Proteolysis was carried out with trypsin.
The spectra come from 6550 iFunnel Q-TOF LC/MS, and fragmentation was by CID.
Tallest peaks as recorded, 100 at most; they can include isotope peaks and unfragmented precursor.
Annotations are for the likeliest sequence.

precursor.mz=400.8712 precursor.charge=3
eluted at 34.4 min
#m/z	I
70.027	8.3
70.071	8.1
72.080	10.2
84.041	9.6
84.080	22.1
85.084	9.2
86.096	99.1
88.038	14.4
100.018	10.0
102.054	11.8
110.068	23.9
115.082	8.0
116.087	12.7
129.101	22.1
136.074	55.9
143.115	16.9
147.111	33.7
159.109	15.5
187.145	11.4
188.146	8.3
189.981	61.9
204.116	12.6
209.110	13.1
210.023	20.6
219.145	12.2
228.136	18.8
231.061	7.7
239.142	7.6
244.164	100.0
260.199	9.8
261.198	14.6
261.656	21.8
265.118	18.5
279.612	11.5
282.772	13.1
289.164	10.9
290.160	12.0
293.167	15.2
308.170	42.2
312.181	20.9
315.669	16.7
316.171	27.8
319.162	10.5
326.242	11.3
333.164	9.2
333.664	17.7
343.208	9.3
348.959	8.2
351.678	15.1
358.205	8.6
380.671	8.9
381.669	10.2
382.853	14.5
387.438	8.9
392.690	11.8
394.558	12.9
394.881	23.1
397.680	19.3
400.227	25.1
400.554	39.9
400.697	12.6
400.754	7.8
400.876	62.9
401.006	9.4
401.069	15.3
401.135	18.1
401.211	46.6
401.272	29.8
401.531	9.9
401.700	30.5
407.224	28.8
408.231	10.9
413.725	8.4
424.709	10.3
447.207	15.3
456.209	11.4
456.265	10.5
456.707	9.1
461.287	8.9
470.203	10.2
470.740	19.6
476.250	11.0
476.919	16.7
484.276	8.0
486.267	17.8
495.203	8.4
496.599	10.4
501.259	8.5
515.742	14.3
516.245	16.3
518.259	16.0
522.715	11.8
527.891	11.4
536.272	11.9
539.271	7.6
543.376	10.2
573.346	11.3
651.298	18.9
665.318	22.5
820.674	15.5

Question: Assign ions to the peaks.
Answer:
* 84.080 = imm(K-NH3)
* 86.096 = imm(L/I)
* 88.038 = imm(D)
* 102.054 = imm(E)
* 110.068 = imm(H)
* 129.101 = y1-H2O
* 136.074 = imm(Y)
* 143.115 = a2
* 147.111 = y1
* 204.116 = y3 2+
* 244.164 = y2
* 290.160 = b3-H2O
* 308.170 = b3
* 333.164 = b6 2+
* 381.669 = y6-H2O 2+
* 397.680 = b7 2+
* 407.224 = y3
* 408.231 = y3 M+1
* 515.742 = y8 2+
* 516.245 = y8 2+ M+1
* 518.259 = y4-H2O
* 536.272 = y4
* 651.298 = y5
* 665.318 = b6

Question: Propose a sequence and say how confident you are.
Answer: GLHIEDEYPK
Assignment confidence: 90%
Could also be: none close

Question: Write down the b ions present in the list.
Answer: b3, b6 and b7.

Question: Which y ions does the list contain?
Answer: y1, y2, y3, y4, y5 and y8.

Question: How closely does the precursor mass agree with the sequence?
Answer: The calculated m/z comes out at 400.8680, for an error of +7.9 ppm.

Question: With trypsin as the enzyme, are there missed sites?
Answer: None.